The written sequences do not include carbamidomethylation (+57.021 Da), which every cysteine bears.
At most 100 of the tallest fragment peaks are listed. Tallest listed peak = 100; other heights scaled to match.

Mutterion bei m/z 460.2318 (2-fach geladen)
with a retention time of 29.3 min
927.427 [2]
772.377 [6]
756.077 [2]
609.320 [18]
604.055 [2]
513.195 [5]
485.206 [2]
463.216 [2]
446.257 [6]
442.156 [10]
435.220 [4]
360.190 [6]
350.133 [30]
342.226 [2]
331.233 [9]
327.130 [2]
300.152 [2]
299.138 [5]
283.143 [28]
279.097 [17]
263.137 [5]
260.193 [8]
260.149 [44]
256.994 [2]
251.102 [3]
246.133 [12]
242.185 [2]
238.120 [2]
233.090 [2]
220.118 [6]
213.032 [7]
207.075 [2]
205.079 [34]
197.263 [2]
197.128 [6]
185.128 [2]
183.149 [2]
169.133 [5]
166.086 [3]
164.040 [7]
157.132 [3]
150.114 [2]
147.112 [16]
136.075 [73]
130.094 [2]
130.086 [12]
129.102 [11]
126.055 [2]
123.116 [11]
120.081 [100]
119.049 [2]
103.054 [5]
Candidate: FYYDAIK
Chance of being right: 99%
PTMs: none
Chemical formula: C46H62N8O12
Precursor mass error: +0.4 ppm
Explained intensity: 67%
Backbone bonds with an ion: 6 of 6
Source protein: Mannosyl-oligosaccharide glucosidase (DASC09_063490, A0AAV5QVM8)
Residues: 646-652
Order not shown by the fragments: none
Explained peaks:
- 120.08: imm F
- 129.10: y1-H2O
- 130.09: y1-NH3
- 136.08: imm Y
- 147.11: y1
- 157.13: int(AI-CO)
- 185.13: int(AI)
- 242.19: y2-H2O
- 251.10: int(YD-CO)
- 260.19: y2
- 279.10: int(YD)
- 283.14: a2
- 299.14: int(YY-CO)
- 300.15: int(DAI)
- 327.13: int(YY)
- 331.23: y3
- 350.13: int(YDA)
- 442.16: int(YYD)
- 446.26: y4
- 463.22: int(YDAI)
- 513.20: int(YYDA)
- 609.32: y5
- 772.38: y6

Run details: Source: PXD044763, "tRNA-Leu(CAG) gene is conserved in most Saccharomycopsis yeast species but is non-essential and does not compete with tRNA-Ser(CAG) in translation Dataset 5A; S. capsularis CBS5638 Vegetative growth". Species sampled: Saccharomycopsis capsularis. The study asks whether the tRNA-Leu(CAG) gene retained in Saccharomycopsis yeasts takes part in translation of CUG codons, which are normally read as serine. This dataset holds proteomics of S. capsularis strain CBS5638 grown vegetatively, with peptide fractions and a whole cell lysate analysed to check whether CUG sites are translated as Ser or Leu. Sample conditions: strain: CBS5638; material: cells; time: 3 days (vegetative growth); medium: YPD agar. Cleavage enzyme: trypsin. Fragmentation by HCD; spectra measured on Q Exactive.